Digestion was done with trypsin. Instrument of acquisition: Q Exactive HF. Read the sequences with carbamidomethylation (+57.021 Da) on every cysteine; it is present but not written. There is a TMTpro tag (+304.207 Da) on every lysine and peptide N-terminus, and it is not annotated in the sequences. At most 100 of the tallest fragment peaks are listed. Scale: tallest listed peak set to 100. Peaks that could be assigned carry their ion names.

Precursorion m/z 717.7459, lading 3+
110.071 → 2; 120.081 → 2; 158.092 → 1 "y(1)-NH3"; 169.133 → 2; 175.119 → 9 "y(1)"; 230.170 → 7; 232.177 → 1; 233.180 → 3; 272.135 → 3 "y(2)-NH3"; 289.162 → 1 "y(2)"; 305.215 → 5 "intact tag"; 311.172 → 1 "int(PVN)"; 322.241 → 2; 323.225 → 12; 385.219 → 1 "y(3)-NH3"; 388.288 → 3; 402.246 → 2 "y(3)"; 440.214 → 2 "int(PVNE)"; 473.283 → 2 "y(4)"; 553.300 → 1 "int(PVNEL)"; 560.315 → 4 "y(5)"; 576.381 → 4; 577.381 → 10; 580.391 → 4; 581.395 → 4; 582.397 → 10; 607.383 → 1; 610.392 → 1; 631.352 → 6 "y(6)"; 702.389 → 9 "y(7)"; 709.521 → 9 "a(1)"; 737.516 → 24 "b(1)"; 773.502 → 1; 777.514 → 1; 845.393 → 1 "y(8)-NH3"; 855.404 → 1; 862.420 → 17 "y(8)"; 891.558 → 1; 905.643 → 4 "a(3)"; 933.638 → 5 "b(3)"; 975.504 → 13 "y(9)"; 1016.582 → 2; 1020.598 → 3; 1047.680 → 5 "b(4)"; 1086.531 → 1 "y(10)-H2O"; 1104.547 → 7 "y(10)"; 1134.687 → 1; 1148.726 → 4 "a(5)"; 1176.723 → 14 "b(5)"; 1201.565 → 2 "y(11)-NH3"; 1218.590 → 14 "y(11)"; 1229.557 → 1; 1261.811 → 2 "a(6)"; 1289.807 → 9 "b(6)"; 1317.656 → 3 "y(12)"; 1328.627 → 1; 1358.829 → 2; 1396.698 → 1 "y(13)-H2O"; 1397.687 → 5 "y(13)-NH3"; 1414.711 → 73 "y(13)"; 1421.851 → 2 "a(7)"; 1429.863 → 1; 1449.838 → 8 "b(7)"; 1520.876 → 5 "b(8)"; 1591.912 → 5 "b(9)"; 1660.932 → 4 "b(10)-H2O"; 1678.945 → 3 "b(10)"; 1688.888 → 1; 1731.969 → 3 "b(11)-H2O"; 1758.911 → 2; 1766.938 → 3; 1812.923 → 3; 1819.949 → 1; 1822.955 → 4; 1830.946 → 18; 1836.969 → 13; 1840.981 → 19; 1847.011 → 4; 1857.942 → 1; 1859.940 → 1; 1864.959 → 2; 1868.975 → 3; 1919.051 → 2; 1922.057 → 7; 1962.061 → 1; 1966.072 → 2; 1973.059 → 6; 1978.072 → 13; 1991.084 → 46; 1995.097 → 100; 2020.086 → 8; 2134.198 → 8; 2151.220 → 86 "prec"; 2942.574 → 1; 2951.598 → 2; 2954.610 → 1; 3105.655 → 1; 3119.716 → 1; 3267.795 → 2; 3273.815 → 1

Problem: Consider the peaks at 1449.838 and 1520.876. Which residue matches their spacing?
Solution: The distance between the peaks is 71.038, which fits the residue mass of alanine (A), 71.037.

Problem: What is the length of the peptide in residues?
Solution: Residue count: 14.

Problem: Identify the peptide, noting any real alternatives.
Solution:
1. KPVNELCAASALNR - 99%

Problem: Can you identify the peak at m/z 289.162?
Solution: The peak at m/z 289.162 comes from y(2), that is, the last 2 residues (NR), charge 1+.

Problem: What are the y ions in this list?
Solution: y1, y2, y3, y4, y5, y6, y7, y8, y9, y10, y11, y12 and y13.